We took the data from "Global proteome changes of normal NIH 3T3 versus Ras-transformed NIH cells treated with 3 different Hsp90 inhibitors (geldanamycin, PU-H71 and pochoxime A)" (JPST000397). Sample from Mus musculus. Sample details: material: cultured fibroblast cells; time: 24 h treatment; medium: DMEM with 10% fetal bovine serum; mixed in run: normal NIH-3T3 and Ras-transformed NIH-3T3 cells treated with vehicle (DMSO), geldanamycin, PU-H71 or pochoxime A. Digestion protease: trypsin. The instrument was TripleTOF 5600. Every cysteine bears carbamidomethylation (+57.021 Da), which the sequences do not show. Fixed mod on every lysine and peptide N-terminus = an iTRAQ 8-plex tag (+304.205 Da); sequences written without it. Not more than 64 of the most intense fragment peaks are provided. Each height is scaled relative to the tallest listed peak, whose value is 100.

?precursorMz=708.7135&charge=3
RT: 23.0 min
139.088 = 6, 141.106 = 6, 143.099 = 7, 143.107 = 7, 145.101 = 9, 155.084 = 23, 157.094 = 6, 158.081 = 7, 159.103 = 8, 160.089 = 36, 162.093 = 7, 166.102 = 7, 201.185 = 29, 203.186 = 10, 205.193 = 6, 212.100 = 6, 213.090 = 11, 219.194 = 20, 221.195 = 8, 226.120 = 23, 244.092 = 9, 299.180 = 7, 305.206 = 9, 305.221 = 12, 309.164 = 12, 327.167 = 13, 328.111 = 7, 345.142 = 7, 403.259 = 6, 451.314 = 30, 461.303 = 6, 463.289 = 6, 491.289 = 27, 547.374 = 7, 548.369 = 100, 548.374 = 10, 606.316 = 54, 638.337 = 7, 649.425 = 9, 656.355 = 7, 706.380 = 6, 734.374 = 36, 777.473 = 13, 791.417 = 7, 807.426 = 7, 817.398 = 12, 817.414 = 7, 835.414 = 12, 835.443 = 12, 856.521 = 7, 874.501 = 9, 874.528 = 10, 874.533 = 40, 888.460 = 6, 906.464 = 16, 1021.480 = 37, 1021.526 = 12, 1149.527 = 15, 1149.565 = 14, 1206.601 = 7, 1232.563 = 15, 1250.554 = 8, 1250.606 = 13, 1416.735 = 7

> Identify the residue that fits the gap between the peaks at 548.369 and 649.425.
The spacing comes out at 101.056. That corresponds to threonine (T), residue mass 101.048.

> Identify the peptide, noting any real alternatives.
#1 WDQTADQTPGATPK	99%

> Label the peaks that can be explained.
DQ internal 244.092
QTP internal 327.167
DQT internal 345.142
y1 451.314
a1 463.289
b1 491.289
y2 548.369
b2 606.316
y3 649.425
a3 706.380
b3 734.374
y5 777.473
a4 807.426
y13^2 817.414
b4 835.414
y6-18 856.521
y6 874.528
b5-18 888.460
b5 906.464
b6 1021.480
b7 1149.565
b8-18 1232.563
b8 1250.606

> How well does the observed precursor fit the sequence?
With a calculated m/z of 708.7109, the error comes to +3.7 ppm.